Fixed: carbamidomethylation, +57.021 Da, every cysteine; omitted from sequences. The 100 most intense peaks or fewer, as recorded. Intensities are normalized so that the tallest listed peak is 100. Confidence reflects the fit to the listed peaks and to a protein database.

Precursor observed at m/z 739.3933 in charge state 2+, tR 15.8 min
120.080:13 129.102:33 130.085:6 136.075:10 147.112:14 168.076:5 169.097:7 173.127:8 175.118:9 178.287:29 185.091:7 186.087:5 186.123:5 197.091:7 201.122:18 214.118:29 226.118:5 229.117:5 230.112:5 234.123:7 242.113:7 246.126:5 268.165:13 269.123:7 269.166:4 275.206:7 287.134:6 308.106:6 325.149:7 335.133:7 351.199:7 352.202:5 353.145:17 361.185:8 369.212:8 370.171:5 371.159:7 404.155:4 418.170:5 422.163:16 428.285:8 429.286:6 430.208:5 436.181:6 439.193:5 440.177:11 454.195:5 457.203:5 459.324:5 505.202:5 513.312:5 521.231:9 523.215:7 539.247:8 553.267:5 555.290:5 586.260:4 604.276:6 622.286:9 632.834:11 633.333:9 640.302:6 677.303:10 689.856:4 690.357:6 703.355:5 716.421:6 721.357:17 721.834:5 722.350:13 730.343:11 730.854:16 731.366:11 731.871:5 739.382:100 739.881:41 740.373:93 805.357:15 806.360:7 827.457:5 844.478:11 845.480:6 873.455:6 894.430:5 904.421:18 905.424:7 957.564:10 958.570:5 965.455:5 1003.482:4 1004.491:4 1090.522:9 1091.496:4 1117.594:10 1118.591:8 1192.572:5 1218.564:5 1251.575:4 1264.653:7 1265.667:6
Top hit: VNFCIQQEALKK
Posterior probability: 99%
Molecular formula: C65H108N18O19S | Calculated monoisotopic mass: 1476.7759 Da | Precursor mass error: -2.6 ppm | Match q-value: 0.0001 | Protein match: Synaptonemal complex protein 2 (Sycp2, Q9CUU3) | Precursor neutral mass: 1476.772 Da | Residues the ladder does not order: Q7-E8, A9-L10
Ions assigned: immonium F at 120.080, y1-H2O at 129.102, y1-NH3 at 130.085, y1 at 147.112, a2 at 186.123, b2-NH3 at 197.091, b2 at 214.118, y2 at 275.206, b3 at 361.185, int(QQEA) at 457.203, y4 at 459.324, y10^2+ at 632.834, y10^2+ iso1 at 633.333, y11^2+ at 689.856, y11^2+ iso1 at 690.357, y6 at 716.421, y7-NH3 at 827.457, y7 at 844.478, y7 iso1 at 845.480, y8 at 957.564, y8 iso1 at 958.570, y9 at 1117.594, y9 iso1 at 1118.591, y10 at 1264.653, y10 iso1 at 1265.667

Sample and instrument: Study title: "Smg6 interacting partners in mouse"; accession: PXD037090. Sample source (organism): Mus musculus. Sample details: material: chromatoid body from testis; genotype: control (Smg6 floxed, Ngn3-Cre negative); extract: DDX4 immunoprecipitation (chromatoid body isolation). The protease used was trypsin. The mass spectrometer used was LTQ Orbitrap Elite, with HCD as the fragmentation method.